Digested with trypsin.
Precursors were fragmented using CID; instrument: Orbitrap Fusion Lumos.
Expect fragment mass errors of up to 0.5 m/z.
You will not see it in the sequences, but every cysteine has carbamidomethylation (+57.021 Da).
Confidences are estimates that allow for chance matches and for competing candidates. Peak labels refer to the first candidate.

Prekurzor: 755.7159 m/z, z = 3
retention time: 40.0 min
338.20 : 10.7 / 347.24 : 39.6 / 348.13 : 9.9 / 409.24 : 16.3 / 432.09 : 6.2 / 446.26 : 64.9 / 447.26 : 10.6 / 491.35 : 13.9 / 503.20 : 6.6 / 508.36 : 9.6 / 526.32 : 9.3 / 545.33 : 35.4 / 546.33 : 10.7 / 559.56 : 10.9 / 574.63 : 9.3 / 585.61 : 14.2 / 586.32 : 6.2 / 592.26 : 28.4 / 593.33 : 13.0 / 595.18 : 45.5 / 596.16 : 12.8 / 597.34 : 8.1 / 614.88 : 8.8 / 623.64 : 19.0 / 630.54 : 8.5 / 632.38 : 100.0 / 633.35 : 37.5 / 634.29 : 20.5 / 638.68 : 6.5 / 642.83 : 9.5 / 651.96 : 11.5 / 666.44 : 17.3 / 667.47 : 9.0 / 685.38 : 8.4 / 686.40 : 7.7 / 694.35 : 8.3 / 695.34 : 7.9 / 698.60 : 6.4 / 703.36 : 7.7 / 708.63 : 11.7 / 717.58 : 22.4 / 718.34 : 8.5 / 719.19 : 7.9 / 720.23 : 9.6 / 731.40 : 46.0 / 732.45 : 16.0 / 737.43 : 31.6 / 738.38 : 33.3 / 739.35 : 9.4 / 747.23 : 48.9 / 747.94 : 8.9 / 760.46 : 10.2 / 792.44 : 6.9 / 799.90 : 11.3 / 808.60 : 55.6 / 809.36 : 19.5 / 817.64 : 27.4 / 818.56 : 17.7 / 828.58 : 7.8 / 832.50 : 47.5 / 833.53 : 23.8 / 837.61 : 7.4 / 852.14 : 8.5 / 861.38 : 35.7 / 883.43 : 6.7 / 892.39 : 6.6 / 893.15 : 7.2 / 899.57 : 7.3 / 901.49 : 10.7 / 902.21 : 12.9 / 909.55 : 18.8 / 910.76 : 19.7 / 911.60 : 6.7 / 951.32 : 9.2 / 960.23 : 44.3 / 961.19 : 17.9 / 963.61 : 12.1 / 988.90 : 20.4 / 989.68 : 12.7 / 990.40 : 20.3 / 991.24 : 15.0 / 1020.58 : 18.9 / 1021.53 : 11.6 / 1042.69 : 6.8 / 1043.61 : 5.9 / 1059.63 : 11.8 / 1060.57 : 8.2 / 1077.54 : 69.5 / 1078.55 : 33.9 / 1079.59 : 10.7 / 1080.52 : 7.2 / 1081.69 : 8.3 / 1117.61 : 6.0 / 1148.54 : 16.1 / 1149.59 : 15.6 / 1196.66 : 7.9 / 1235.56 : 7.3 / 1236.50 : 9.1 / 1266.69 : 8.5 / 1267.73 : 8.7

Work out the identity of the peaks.
y6 632.38, y11 1077.54, y4 446.26, b17-H2O 2+ 808.60, y8 832.50, y7 731.40, b12 2+ 595.18, b20 2+ 960.23, y3 347.24, y6 13C 633.35, b9 or b18 2+ 861.38, y5 545.33, y11 13C 1078.55, b6 592.26, b17 2+ 817.64, y8 13C 833.53, b15 2+ 717.58, b19 2+ 910.76, y10 1020.58, y12 1148.54, y7 13C 732.45, b5 491.35, b6 13C 593.33, y9 963.61, y10 13C 1021.53, b14 2+ 651.96, b11 2+ 559.56, b19-H2O 2+ 901.49, y5 13C 546.33, y4 13C 447.26, b8 760.46, y17-H2O 2+ 828.58, y17 2+ 837.61, b11 1117.61

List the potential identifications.
KGSAFTPATQQAGGMTVSVVGDR
Assignment confidence: 99%

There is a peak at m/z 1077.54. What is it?
Peak m/z 1077.54 -> y11: the last 11 residues (GGMTVSVVGDR), charge 1+.

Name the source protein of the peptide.
precorrin-2 dehydrogenase (H641_08812, U1GAG4), residues 384 to 406 (not unique: other genes encoding it, 1).

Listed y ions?
y3, y4, y5, y6, y7, y8, y9, y10, y11, y12 and y17.

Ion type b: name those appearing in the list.
b5, b6, b8, b11, b12, b14, b15, b17, b19 and b20.